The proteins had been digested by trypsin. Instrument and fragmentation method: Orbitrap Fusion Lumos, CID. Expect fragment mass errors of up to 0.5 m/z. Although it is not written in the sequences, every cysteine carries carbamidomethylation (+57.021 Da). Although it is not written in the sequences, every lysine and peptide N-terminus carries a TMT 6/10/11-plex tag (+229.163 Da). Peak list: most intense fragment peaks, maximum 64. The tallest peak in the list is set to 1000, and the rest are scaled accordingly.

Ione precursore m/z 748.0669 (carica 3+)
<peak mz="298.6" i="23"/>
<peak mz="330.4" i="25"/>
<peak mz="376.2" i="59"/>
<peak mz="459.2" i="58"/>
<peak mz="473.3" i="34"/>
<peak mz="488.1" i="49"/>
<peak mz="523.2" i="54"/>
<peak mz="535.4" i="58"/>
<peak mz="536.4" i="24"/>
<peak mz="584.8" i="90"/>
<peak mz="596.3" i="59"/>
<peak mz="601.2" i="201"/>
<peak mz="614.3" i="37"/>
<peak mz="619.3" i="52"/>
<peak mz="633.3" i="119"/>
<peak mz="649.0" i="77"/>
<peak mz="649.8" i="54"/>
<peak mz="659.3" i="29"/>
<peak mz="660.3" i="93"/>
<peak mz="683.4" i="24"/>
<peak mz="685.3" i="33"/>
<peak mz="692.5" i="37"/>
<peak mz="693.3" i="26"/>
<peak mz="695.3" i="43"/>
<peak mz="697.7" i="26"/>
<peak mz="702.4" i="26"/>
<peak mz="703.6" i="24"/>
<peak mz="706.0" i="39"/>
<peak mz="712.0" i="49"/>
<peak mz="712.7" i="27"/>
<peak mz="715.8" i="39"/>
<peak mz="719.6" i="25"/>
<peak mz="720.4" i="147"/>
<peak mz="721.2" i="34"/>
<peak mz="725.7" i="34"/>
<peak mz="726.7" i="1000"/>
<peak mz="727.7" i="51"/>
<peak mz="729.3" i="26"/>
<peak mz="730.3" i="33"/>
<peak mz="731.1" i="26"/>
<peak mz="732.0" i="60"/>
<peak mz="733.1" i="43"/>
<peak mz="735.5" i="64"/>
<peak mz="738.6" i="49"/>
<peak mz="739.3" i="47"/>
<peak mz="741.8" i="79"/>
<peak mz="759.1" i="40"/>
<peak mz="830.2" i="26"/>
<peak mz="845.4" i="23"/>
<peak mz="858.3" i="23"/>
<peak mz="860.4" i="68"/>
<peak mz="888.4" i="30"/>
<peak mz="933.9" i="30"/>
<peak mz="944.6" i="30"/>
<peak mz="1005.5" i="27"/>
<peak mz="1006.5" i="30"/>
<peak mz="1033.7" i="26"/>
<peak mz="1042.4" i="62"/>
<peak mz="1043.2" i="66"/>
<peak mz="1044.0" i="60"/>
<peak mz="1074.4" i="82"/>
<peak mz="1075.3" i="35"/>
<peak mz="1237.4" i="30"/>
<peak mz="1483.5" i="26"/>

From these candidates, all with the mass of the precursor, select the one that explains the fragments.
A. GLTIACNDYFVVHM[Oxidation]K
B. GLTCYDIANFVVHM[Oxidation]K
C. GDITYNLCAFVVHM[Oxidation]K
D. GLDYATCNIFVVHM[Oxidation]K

A = GLTIACNDYFVVHM[Oxidation]K. b and y ion matches: 16 for A, 12 for B, 14 for C and 11 for D.

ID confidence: 0.99
Matched peaks:
  376.2 y1
  523.2 y2
  660.3 y3
  858.3 y5
  1005.5 y6
  584.8 y7²⁺
  614.3 b4
  685.3 b5
  845.4 b6
  1074.4 b8
  1237.4 b9
  619.3 b9²⁺
  1483.5 b11
  860.4 b13²⁺
  933.9 b14²⁺
  633.3 y8-H2O²⁺
  596.3 b4-H2O
  473.3 a3
  1075.3 b8+i